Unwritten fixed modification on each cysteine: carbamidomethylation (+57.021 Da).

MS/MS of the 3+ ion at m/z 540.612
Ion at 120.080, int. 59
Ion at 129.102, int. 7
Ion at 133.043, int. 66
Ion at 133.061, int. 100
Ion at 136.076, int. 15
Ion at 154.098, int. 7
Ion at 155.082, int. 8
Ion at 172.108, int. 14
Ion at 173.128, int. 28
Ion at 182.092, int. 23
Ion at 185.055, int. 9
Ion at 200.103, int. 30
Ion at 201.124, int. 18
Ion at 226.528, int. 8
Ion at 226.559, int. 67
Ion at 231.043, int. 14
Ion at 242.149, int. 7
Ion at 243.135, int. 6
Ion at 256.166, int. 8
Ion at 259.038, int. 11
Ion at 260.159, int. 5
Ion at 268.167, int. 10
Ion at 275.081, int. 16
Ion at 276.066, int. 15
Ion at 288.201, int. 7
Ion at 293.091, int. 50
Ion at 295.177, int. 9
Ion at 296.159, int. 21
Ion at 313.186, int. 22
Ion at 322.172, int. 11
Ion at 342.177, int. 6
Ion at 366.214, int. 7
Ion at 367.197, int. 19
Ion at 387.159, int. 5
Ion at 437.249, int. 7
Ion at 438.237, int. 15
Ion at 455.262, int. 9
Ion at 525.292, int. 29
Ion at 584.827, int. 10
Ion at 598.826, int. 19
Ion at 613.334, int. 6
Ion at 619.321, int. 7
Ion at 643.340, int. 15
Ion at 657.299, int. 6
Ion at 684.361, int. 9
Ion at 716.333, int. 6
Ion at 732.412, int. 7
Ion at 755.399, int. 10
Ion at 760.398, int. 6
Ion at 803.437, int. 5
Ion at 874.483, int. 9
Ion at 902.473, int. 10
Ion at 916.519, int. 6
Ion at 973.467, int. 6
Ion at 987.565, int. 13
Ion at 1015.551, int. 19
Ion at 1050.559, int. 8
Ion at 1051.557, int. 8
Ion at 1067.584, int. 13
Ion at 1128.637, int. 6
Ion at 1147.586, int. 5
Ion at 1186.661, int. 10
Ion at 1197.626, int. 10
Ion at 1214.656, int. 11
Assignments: {"133.061": "y1", "293.091": "y2", "200.103": "b2", "313.186": "b3", "455.262": "b5", "1067.584": "b10", "1214.656": "b11", "275.081": "y2-H2O", "276.066": "y2-NH3", "182.092": "b2-H2O", "295.177": "b3-H2O", "296.159": "b3-NH3", "366.214": "b4-H2O", "367.197": "b4-NH3", "437.249": "b5-H2O", "438.237": "b5-NH3", "1050.559": "b10-NH3", "525.292": "b10-H2O^2", "1197.626": "b11-NH3", "598.826": "b11-H2O^2", "172.108": "a2", "1186.661": "a11", "256.166": "internal AIA", "387.159": "internal DRD", "120.080": "immonium F", "133.043": "immonium C(cam)", "1051.557": "b10-NH3 isotope"}
Proposed peptide: QAIAALIDRDFICN
Estimated probability: 99%
Formula: C70H114N20O22S
Intensity explained: 60%
Cleavages seen: 7 of 13
Source protein: ABC transporter substrate-binding protein (CBS1_04840, A0ABX5QRL8)
Protein positions: 340-353
Protein's organism: Fervidobacterium changbaicum
Observed mass: 1618.814 Da
Peptide ends: one end was not made by the enzyme

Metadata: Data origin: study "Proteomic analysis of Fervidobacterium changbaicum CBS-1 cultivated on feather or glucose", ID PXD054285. The sample derives from Fervidobacterium changbaicum. The proteins underwent trypsin digestion. Data were collected on Orbitrap Exploris 480.